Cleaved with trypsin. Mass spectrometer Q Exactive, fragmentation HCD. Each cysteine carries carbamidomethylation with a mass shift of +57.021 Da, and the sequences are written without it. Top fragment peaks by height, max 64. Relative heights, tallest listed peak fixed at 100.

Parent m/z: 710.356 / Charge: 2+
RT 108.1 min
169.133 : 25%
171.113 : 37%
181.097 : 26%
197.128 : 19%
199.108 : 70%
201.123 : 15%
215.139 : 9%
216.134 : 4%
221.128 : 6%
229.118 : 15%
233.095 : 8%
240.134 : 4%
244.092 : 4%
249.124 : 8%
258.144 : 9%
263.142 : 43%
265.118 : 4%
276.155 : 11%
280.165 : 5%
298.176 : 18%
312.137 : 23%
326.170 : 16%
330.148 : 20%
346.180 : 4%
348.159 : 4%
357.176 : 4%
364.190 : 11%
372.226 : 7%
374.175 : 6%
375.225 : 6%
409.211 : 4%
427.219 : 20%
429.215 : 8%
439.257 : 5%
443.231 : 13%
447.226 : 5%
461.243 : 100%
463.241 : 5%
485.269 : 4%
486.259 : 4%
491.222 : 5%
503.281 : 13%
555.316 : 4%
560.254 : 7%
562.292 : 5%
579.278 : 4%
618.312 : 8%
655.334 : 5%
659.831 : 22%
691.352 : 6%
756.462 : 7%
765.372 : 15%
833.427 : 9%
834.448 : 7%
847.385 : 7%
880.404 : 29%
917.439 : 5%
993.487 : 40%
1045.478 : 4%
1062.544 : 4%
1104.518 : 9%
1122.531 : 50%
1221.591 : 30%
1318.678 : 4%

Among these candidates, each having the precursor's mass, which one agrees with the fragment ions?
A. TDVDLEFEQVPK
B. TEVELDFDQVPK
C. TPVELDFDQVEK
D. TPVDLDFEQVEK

Answer: C, TPVELDFDQVEK. Ion matches (b and y): 2 for A, 2 for B, 16 for C and 11 for D.

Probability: 0.99
Peaks accounted for: 276.155 y2 | 375.225 y3 | 503.281 y4 | 618.312 y5 | 765.372 y6 | 880.404 y7 | 993.487 y8 | 1122.531 y9 | 1221.591 y10 | 659.831 y11^2 | 199.108 b2 | 298.176 b3 | 427.219 b4 | 655.334 b6 | 917.439 b8 | 1045.478 b9 | 258.144 y2-H2O | 485.269 y4-H2O | 486.259 y4-NH3 | 1104.518 y9-H2O | 181.097 b2-H2O | 280.165 b3-H2O | 409.211 b4-H2O | 171.113 a2 | 169.133 int. PV-CO | 197.128 int. PV | 201.123 int. VE-CO | 229.118 int. VE | 244.092 int. DQ | 326.170 int. PVE | 357.176 int. QVE | 439.257 int. PVEL